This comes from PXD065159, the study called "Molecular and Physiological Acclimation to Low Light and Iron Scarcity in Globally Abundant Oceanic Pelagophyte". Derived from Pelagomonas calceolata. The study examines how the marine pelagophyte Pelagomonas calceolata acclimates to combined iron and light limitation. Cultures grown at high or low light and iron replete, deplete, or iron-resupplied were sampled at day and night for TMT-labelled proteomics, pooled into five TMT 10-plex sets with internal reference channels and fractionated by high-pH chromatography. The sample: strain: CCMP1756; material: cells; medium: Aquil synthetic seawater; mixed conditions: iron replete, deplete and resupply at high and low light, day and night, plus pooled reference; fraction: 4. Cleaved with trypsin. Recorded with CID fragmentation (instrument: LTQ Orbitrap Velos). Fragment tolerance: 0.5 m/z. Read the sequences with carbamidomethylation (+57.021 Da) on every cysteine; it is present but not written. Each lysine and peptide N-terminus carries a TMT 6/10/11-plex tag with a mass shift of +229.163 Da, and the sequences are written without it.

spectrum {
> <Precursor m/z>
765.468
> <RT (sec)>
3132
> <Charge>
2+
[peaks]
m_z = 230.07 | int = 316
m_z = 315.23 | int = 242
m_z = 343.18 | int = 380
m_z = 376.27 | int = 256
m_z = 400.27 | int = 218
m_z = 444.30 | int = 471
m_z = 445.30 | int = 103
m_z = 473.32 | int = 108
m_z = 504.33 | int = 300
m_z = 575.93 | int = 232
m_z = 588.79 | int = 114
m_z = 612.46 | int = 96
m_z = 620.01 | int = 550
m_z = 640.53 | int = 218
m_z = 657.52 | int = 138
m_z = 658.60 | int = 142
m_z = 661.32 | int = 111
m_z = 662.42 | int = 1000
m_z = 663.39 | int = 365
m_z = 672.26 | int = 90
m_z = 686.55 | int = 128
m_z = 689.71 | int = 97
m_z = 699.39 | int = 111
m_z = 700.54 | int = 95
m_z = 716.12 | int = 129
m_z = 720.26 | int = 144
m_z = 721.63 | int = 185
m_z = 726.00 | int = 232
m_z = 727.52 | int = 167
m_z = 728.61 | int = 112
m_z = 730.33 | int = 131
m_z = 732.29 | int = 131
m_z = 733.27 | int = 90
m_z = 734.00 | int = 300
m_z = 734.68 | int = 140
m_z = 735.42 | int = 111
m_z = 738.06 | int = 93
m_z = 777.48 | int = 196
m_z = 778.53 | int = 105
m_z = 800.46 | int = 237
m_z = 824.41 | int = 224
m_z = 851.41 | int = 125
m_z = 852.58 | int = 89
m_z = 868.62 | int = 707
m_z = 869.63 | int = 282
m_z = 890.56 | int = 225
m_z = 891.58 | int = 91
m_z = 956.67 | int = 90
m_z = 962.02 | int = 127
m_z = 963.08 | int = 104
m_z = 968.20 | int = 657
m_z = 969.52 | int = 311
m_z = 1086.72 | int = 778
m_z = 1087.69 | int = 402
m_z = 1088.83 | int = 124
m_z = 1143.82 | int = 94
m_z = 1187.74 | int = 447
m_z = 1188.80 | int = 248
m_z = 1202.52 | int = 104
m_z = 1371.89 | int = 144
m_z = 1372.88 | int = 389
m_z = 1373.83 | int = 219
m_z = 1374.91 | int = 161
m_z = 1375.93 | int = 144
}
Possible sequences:
  ITPVLDSAGAK [secure, 99%]
Molecular formula: C63[13C]8H122N14[15N]2O20
Intensity explained: 48%
Bonds covered: 7 of 10
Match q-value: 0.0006
Identified fragments:
m/z 662.42: y5
m/z 1086.72: y9
m/z 868.62: b6
m/z 444.30: b2
m/z 1187.74: y10
m/z 1087.69: y9 13C
m/z 343.18: b1
m/z 663.39: y5 13C
m/z 504.33: y3
m/z 869.63: b6 13C
m/z 376.27: y1
m/z 1188.80: y10 13C
m/z 315.23: a1
m/z 890.56: y7
m/z 640.53: b4
m/z 777.48: y6
m/z 735.42: b5-H2O
m/z 778.53: y6 13C
m/z 445.30: b2 13C
m/z 612.46: a4
m/z 891.58: y7 13C